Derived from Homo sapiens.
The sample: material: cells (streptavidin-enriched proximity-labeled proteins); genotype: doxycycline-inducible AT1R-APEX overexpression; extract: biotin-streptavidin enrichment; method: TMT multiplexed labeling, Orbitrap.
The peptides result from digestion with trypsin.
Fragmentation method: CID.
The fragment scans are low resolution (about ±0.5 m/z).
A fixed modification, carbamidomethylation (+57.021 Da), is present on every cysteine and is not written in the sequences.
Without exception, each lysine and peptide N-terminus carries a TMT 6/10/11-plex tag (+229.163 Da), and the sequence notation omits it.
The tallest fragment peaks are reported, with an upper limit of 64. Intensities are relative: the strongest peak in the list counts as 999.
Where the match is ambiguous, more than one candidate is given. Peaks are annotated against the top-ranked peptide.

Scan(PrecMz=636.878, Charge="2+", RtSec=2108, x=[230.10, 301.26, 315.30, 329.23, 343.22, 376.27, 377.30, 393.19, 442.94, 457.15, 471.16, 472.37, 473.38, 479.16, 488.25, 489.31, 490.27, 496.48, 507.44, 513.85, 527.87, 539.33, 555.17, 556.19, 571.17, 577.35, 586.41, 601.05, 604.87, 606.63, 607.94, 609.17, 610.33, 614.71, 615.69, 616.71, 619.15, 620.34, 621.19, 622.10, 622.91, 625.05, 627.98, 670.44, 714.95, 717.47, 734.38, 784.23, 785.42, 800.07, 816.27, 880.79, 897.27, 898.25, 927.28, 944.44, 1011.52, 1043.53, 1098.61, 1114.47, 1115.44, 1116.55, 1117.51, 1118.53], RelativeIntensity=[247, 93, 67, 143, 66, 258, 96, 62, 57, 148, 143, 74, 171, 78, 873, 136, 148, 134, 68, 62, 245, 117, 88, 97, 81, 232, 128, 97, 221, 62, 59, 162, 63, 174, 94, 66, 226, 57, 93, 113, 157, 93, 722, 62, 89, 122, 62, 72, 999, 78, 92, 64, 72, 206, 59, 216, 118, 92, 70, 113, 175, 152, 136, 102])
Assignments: 488.25 is y4 | 717.47 is y6 +ND | 816.27 is y7 +V | 944.44 is y8 +Q | 329.23 is b1 +V | 457.15 is b2 +Q | 556.19 is b3 +V | 670.44 is b4 +N | 785.42 is b5 +D | 1011.52 is b7 +II | 1098.61 is b8 +S | 539.33 is b3-NH3 | 301.26 is a1 | 627.98 is precursor-H2O^2 | 489.31 is y4 iso1
Top hit: VQVNDIISR
Match confidence: 99%
Other possibilities: nothing close
Modified residues: only the fixed ones
Formula: C52[13C]4H98N15[15N]O17
Calculated mass: 1271.7400 Da
Explained intensity: 41%
Bonds covered: 7 of 8
Source protein: Protein FAM171B (FAM171B, Q6P995)
Position in protein: 87-95
Order not shown by the fragments: none